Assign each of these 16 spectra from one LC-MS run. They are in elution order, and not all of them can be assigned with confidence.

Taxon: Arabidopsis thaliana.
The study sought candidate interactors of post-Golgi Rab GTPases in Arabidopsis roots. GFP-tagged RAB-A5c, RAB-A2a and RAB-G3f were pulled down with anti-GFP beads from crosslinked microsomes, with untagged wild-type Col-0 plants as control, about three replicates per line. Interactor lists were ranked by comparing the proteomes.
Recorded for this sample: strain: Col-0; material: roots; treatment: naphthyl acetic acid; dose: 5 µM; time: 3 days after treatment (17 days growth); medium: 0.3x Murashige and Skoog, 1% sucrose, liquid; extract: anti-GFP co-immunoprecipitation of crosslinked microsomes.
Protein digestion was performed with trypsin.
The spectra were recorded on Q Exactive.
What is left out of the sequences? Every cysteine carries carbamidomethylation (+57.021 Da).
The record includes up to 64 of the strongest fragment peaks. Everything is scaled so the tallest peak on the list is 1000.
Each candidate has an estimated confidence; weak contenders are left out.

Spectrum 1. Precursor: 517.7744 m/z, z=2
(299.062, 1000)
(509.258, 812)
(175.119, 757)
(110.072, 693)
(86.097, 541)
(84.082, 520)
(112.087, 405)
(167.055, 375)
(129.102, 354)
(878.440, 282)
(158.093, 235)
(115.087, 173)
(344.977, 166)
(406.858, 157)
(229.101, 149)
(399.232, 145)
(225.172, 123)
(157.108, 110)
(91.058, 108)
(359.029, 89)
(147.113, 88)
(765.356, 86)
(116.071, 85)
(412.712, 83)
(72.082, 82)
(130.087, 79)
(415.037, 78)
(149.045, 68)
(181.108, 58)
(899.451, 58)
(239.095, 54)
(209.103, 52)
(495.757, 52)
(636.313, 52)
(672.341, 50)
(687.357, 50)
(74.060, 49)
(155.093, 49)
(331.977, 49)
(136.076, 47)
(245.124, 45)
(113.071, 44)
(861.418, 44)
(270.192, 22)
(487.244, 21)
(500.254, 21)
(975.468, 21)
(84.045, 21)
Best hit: RIENSPYR, strong
Modified residues: none
Explained intensity: 41%
Interpreted peaks: {"84.05": "imm(E-H2O)", "86.10": "imm(L/I)", "112.09": "imm(R-NH3)", "136.08": "imm(Y)", "157.11": "y_1-H2O", "158.09": "y_1-NH3", "175.12": "y_1", "270.19": "b_2", "399.23": "b_3", "509.26": "p-NH3^2", "636.31": "y_5", "765.36": "y_6", "861.42": "y_7-NH3", "878.44": "y_7"}

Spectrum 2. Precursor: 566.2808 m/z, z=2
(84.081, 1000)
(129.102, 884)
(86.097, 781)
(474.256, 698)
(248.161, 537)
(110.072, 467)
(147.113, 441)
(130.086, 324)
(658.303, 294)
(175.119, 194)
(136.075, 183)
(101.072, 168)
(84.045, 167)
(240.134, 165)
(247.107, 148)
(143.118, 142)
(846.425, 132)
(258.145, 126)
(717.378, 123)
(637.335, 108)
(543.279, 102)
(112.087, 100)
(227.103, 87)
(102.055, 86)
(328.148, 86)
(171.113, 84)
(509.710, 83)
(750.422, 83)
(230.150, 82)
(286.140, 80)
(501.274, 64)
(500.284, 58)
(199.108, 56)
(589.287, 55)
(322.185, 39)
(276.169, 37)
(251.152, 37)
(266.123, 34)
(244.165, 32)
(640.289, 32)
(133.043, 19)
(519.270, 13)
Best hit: N[Deamidated]GLEKDPETK, very strong
Modified residues: deamidation on N1
Explained intensity: 76%
Interpreted peaks: {"84.05": "imm(E-H2O)", "84.08": "imm(K-NH3)", "86.10": "imm(L/I)", "102.06": "imm(E)", "129.10": "y_1-H2O", "130.09": "y_1-NH3", "143.12": "internal-GL-CO", "147.11": "y_1", "171.11": "internal-GL", "199.11": "internal-PE-CO", "227.10": "internal-PE", "230.15": "y_2-H2O", "248.16": "y_2", "258.15": "a_3", "286.14": "b_3", "328.15": "internal-PET", "474.26": "y_4", "543.28": "b_5", "589.29": "y_5", "640.29": "b_6-H2O", "658.30": "b_6", "717.38": "y_6", "846.43": "y_7"}

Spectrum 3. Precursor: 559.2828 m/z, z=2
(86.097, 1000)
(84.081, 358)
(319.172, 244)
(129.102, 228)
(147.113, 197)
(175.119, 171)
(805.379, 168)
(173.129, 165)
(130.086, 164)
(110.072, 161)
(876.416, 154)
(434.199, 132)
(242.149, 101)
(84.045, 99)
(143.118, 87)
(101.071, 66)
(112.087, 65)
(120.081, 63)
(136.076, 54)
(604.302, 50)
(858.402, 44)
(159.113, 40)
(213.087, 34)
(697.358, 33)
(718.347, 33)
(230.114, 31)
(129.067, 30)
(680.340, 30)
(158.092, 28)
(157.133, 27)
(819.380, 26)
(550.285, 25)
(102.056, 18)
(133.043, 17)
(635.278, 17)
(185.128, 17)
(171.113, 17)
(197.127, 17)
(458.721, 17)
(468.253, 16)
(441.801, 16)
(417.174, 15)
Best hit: GAIASNGIN[Deamidated]GSR, very strong
Modified residues: deamidation on N9
Explained intensity: 57%
Interpreted peaks: {"86.10": "imm(L/I)", "101.07": "a_2", "112.09": "imm(R-NH3)", "129.07": "b_2", "143.12": "internal-GI-CO", "157.13": "internal-AI-CO", "158.09": "y_1-NH3", "171.11": "internal-GI", "175.12": "y_1", "185.13": "internal-AI", "242.15": "b_3", "319.17": "y_3", "417.17": "y_4-NH3", "434.20": "y_4", "604.30": "y_6", "718.35": "y_7", "805.38": "y_8", "858.40": "y_9-H2O", "876.42": "y_9"}

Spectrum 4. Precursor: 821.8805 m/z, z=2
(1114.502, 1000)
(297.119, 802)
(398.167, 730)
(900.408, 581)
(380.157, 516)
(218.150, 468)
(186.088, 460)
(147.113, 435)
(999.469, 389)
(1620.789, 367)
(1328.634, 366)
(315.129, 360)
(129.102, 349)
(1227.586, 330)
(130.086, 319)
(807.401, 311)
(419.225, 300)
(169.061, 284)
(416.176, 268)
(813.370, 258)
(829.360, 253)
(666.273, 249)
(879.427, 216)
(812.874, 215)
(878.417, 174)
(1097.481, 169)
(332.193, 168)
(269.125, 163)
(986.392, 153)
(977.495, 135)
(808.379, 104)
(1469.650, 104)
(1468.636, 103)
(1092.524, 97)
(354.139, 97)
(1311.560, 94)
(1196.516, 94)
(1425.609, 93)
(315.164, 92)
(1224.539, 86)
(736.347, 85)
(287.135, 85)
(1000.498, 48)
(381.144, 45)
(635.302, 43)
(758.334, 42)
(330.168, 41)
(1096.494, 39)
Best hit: EGQTIDVAATSESNAK + a sodium ion in place of a proton (+21.982 Da) (site open), strong
Interpreted peaks: {"129.10": "y_1-H2O", "130.09": "y_1-NH3", "147.11": "y_1", "169.06": "b_2-H2O", "186.09": "internal-GQ", "218.15": "y_2", "287.14": "a_3", "297.12": "b_3-H2O", "315.13": "b_3", "315.16": "y_3-NH3", "332.19": "y_3", "398.17": "b_4-H2O", "416.18": "b_4", "419.23": "y_4", "635.30": "y_6", "666.27": "b_6", "736.35": "y_7", "812.87": "p-H2O^2", "813.37": "p-NH3^2", "878.42": "y_9", "977.50": "y_10", "1096.49": "y_11-H2O", "1097.48": "y_11-NH3", "1114.50": "y_11", "1224.54": "b_12", "1227.59": "y_12", "1311.56": "b_13", "1328.63": "y_13", "1425.61": "b_14"}

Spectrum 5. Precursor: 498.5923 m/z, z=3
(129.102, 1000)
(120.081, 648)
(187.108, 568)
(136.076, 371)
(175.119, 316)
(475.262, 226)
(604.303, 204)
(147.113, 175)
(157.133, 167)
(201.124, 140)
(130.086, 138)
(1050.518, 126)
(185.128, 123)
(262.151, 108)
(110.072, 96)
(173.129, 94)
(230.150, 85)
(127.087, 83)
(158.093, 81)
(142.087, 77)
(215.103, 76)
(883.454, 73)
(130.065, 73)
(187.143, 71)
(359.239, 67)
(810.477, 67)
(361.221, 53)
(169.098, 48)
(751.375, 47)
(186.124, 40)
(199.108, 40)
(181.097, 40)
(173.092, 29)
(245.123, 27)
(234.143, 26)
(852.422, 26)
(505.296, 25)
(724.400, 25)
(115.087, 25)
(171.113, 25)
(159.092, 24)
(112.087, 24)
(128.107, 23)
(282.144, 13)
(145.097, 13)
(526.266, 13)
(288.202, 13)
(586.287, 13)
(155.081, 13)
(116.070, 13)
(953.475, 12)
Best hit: DVTKPTTFENVSR, very strong
Modified residues: none
Explained intensity: 50%
Interpreted peaks: {"112.09": "imm(R-NH3)", "120.08": "imm(F)", "158.09": "y_1-NH3", "171.11": "internal-PT-CO", "173.13": "internal-VT-CO", "175.12": "y_1", "181.10": "internal-PT-H2O", "187.11": "a_2", "199.11": "internal-PT", "201.12": "internal-VT", "215.10": "b_2", "230.15": "internal-TK", "245.12": "y_2-NH3", "262.15": "y_2", "361.22": "y_3", "475.26": "y_4", "586.29": "y_5-H2O", "604.30": "y_5", "751.38": "y_6", "852.42": "y_7", "953.48": "y_8", "1050.52": "y_9"}

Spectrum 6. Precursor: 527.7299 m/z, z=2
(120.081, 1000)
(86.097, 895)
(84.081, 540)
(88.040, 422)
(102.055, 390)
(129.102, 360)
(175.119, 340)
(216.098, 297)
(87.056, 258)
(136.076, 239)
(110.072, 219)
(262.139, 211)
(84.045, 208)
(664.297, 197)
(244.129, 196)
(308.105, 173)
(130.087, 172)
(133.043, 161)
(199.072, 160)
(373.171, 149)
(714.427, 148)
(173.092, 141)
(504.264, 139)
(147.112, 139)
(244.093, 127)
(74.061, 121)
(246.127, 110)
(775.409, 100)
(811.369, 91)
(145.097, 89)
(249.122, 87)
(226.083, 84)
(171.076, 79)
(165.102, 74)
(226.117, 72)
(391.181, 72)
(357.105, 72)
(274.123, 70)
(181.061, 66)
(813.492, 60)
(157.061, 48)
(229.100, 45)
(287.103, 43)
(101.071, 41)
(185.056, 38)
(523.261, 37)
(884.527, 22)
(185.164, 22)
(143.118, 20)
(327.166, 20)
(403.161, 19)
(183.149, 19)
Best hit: NEFCLES[Formyl]K, strong
Modified residues: formylation on S7
Explained intensity: 68%
Interpreted peaks: {"84.05": "imm(E-H2O)", "84.08": "imm(K-NH3)", "86.10": "imm(L/I)", "87.06": "a_1", "102.06": "imm(E)", "120.08": "imm(F)", "129.10": "y_1-H2O", "130.09": "y_1-NH3", "133.04": "imm(C(cam))", "147.11": "y_1", "216.10": "a_2", "226.08": "b_2-H2O", "244.09": "b_2", "244.13": "y_2-H2O", "246.13": "internal-CL-CO", "262.14": "y_2", "274.12": "internal-CL", "308.11": "internal-FC", "373.17": "y_3-H2O", "391.18": "y_3", "403.16": "internal-CLE", "504.26": "y_4", "664.30": "y_5", "811.37": "y_6"}

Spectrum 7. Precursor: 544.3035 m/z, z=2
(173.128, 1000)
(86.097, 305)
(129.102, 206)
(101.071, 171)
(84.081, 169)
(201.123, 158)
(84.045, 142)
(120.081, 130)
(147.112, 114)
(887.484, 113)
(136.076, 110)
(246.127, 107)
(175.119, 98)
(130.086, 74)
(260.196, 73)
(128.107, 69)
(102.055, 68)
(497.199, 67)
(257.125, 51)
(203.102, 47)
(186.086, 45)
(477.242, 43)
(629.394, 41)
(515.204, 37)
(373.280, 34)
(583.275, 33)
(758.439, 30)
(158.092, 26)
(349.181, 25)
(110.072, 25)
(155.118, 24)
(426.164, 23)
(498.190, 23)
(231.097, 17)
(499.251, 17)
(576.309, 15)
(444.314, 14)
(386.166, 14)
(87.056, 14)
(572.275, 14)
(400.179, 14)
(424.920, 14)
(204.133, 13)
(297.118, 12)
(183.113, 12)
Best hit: TVEEANALLK, very strong
Modified residues: none
Explained intensity: 70%
Interpreted peaks: {"84.05": "imm(E-H2O)", "84.08": "imm(K-NH3)", "86.10": "imm(L/I)", "87.06": "imm(N)", "102.06": "imm(E)", "129.10": "y_1-H2O", "130.09": "y_1-NH3", "147.11": "y_1", "158.09": "internal-AN-CO", "173.13": "a_2", "183.11": "b_2-H2O", "186.09": "internal-AN", "201.12": "b_2", "257.13": "internal-ANA", "260.20": "y_2", "373.28": "y_3", "386.17": "internal-EANA", "444.31": "y_4", "629.39": "y_6", "758.44": "y_7", "887.48": "y_8"}

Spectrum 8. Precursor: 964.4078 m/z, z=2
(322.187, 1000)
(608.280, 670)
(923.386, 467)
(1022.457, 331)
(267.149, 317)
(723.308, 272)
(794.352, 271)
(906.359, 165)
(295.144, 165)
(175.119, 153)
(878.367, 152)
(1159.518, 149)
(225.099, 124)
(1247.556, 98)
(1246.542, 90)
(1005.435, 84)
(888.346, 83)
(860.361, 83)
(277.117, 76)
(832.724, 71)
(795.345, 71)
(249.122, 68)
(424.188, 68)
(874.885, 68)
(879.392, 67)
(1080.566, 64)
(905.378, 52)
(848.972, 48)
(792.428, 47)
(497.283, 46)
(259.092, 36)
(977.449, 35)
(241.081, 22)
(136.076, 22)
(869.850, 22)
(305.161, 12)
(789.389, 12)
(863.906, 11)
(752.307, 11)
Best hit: FFEEESHVEAN[Deamidated]GNDFR, very strong
Modified residues: deamidation on N11
Explained intensity: 88%
Interpreted peaks: {"175.12": "y_1", "225.10": "internal-SH", "241.08": "internal-EE-H2O", "249.12": "internal-FE-CO", "259.09": "internal-EE", "267.15": "a_2", "277.12": "internal-FE", "295.14": "b_2", "305.16": "y_2-NH3", "322.19": "y_2", "424.19": "b_3", "608.28": "y_5", "723.31": "y_6", "794.35": "y_7", "878.37": "a_7", "888.35": "b_7-H2O", "905.38": "y_8-H2O", "906.36": "b_7", "923.39": "y_8", "1005.44": "b_8", "1022.46": "y_9", "1159.52": "y_10", "1246.54": "y_11", "1247.56": "y_11+i"}

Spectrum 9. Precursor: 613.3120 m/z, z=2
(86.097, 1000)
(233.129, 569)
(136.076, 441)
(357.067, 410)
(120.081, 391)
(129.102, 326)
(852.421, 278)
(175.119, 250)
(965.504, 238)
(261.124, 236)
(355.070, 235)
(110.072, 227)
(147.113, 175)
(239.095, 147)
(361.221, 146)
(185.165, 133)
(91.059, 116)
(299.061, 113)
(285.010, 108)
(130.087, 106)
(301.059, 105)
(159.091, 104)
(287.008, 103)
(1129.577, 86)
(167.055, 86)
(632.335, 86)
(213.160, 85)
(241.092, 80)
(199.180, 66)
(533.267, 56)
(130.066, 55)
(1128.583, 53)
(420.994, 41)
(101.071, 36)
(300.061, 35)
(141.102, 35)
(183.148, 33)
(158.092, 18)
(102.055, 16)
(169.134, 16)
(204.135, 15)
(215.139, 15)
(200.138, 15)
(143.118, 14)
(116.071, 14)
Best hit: PYLGYVGDVSR, very strong
Modified residues: none
Explained intensity: 49%
Interpreted peaks: {"86.10": "imm(L/I)", "136.08": "imm(Y)", "158.09": "y_1-NH3", "175.12": "y_1", "233.13": "a_2", "261.12": "b_2", "361.22": "y_3", "533.27": "y_5", "632.34": "y_6", "852.42": "y_8", "965.50": "y_9", "1128.58": "y_10"}

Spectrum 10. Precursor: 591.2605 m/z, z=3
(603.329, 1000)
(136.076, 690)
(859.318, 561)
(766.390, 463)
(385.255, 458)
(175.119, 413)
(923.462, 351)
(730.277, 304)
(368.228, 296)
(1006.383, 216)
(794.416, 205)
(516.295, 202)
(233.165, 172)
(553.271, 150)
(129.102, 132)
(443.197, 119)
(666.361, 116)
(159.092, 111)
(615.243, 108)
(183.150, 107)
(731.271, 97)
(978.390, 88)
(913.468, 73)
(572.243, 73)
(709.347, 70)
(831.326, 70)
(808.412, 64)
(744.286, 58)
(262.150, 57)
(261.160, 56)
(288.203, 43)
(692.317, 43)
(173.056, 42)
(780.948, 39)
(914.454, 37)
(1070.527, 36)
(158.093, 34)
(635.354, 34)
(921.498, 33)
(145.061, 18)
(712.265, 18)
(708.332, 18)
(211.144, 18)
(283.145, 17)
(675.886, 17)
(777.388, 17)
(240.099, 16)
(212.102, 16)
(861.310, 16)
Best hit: N[Deamidated]GDGRNDEFYSMPLR, very strong
Modified residues: deamidation on N1
Explained intensity: 72%
Interpreted peaks: {"136.08": "imm(Y)", "145.06": "a_2", "158.09": "y_1-NH3", "173.06": "b_2", "175.12": "y_1", "183.15": "internal-PL-CO", "211.14": "internal-PL", "288.20": "y_2", "368.23": "y_3-NH3", "385.26": "y_3", "443.20": "internal-DGRN", "516.30": "y_4", "603.33": "y_5", "615.24": "b_6", "712.27": "b_7-H2O", "730.28": "b_7", "766.39": "y_6", "831.33": "a_8", "859.32": "b_8", "913.47": "y_7", "978.39": "a_9", "1006.38": "b_9"}

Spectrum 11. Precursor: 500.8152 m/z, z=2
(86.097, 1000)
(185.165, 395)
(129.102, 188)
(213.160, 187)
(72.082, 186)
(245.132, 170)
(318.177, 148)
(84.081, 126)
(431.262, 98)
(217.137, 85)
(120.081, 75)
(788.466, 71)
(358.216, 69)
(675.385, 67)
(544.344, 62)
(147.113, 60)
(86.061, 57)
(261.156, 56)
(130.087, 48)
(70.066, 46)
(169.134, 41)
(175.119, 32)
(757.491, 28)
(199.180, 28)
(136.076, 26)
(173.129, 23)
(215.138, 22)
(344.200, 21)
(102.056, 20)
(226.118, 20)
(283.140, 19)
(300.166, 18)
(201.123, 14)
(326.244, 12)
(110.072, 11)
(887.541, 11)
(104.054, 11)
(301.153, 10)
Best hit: IVIMLIGNK, very strong
Modified residues: none
Explained intensity: 87%
Interpreted peaks: {"72.08": "imm(V)", "84.08": "imm(K-NH3)", "86.10": "imm(L/I)", "104.05": "imm(M)", "129.10": "y_1-H2O", "130.09": "y_1-NH3", "147.11": "y_1", "185.17": "a_2", "213.16": "b_2", "217.14": "internal-IM-CO", "245.13": "internal-IM", "261.16": "y_2", "300.17": "y_3-H2O", "301.15": "y_3-NH3", "318.18": "y_3", "326.24": "b_3", "344.20": "internal-VIM", "358.22": "internal-IML", "431.26": "y_4", "544.34": "y_5", "675.39": "y_6", "788.47": "y_7", "887.54": "y_8"}

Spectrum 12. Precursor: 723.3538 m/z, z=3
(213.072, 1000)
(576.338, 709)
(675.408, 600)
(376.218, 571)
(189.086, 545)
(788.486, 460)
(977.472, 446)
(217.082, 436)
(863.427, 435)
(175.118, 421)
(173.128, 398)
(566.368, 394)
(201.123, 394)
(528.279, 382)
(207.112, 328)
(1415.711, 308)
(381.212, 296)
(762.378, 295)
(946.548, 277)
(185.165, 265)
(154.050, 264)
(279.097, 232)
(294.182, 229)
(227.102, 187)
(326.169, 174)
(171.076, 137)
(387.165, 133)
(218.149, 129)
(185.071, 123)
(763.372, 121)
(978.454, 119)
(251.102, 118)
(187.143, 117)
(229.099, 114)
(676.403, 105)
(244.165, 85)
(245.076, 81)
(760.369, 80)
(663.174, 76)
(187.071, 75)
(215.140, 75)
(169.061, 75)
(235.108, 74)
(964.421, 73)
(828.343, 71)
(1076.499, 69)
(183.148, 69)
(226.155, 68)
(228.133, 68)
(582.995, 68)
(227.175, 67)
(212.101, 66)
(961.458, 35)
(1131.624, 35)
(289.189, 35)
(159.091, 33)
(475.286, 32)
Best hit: SESM[Oxidation]ATKPDLLNTSFFSFK with an M+2 precursor, very strong
Modified residues: oxidation on M4
Explained intensity: 29%
Interpreted peaks: {"189.09": "a_2", "217.08": "b_2", "294.18": "y_2", "326.17": "internal-PDL", "381.21": "y_3", "528.28": "y_4", "762.38": "y_6", "863.43": "y_7", "977.47": "y_8", "1076.50": "b_10", "1415.71": "y_12"}

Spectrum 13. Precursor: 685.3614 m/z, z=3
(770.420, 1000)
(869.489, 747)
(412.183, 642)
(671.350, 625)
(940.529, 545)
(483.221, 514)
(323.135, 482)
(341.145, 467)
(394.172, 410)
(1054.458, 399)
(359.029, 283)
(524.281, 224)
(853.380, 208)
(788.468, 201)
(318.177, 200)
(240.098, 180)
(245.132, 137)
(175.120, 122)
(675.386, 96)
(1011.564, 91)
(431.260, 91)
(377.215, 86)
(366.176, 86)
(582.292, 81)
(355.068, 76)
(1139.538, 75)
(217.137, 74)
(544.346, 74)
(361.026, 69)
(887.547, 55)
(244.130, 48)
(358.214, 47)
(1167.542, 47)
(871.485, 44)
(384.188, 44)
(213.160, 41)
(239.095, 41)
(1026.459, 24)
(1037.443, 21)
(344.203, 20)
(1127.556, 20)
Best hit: ELRDH[Oxidation]ADSNIVIMLIGNK, very weak
Interpreted peaks: {"244.13": "y_2-NH3", "318.18": "y_3", "431.26": "y_4", "544.35": "y_5", "675.39": "y_6", "788.47": "y_7", "853.38": "b_7", "887.55": "y_8", "1026.46": "a_9", "1037.44": "b_9-NH3", "1054.46": "b_9", "1139.54": "a_10", "1167.54": "b_10"}

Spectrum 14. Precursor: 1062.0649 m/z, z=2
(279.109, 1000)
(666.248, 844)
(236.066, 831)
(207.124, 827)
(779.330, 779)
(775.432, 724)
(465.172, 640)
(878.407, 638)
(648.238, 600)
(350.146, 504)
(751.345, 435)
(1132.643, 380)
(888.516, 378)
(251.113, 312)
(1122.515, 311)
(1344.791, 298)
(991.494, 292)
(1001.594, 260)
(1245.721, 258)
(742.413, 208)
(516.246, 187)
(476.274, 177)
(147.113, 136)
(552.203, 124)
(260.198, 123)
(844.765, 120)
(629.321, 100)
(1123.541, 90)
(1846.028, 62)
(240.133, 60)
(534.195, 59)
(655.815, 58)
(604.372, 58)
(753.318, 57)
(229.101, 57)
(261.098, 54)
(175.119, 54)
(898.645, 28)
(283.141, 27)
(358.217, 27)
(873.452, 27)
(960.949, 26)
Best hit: [Delta:H(2)C(2)]-DHADSNIVIMLIGNKTDLK, strong
Modified residues: an acetaldehyde adduct on the N-terminus
Explained intensity: 73%
Interpreted peaks: {"147.11": "y_1", "251.11": "a_2", "260.20": "y_2", "261.10": "b_2-H2O", "279.11": "b_2", "350.15": "b_3", "358.22": "internal-IML", "465.17": "b_4", "476.27": "y_4", "534.20": "b_5-H2O", "552.20": "b_5", "604.37": "y_5", "648.24": "b_6-H2O", "666.25": "b_6", "775.43": "y_7", "779.33": "b_7", "878.41": "b_8", "888.52": "y_8", "991.49": "b_9", "1001.59": "y_9", "1122.52": "b_10", "1132.64": "y_10", "1245.72": "y_11", "1344.79": "y_12"}

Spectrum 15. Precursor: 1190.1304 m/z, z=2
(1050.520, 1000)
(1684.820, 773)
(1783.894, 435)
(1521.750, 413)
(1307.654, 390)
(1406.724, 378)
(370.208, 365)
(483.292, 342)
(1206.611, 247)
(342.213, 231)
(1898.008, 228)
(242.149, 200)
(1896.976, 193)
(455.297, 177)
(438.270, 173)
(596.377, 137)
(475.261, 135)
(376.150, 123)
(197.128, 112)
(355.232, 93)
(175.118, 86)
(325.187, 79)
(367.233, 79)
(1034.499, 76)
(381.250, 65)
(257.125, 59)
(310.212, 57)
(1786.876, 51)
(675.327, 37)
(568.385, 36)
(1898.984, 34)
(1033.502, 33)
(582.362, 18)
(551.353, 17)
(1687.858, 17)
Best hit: GALGALLVYDVTK[Formyl]PTTFENVSR, strong
Modified residues: formylation on K13
Explained intensity: 82%
Interpreted peaks: {"175.12": "y_1", "242.15": "b_3", "342.21": "a_5", "355.23": "internal-LGAL", "370.21": "b_5", "455.30": "a_6", "475.26": "y_4", "483.29": "b_6", "568.39": "a_7", "596.38": "b_7", "1033.50": "y_9-NH3", "1050.52": "y_9", "1206.61": "y_10", "1307.65": "y_11", "1406.72": "y_12", "1521.75": "y_13", "1684.82": "y_14", "1783.89": "y_15", "1896.98": "y_16"}

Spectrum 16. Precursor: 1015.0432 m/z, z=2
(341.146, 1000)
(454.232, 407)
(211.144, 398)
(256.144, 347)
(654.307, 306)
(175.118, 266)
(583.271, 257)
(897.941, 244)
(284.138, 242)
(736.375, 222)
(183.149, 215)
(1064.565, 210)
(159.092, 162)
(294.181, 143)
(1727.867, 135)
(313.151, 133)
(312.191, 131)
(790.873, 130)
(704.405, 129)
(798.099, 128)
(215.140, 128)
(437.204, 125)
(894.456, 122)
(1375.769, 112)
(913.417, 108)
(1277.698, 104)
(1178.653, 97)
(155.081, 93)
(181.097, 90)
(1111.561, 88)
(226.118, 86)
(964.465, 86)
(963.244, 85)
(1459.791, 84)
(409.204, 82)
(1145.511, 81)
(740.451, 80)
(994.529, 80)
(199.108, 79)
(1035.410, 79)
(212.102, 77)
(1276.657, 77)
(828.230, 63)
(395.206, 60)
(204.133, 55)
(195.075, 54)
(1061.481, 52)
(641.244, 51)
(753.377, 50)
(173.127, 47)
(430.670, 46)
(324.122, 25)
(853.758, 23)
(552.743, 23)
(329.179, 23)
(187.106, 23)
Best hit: [Delta:H(2)C(2)]-QGEIEAVVIATGVHTFFGK, strong
Modified residues: an acetaldehyde adduct on the N-terminus
Explained intensity: 39%
Interpreted peaks: {"155.08": "b_1", "187.11": "y_2-NH3", "195.08": "b_2-NH3", "204.13": "y_2", "212.10": "b_2", "313.15": "a_3", "324.12": "b_3-NH3", "329.18": "internal-ATGV", "341.15": "b_3", "395.21": "internal-TGVH", "437.20": "b_4-NH3", "454.23": "b_4", "583.27": "b_5", "654.31": "b_6", "736.38": "y_6", "753.38": "b_7", "1375.77": "y_13"}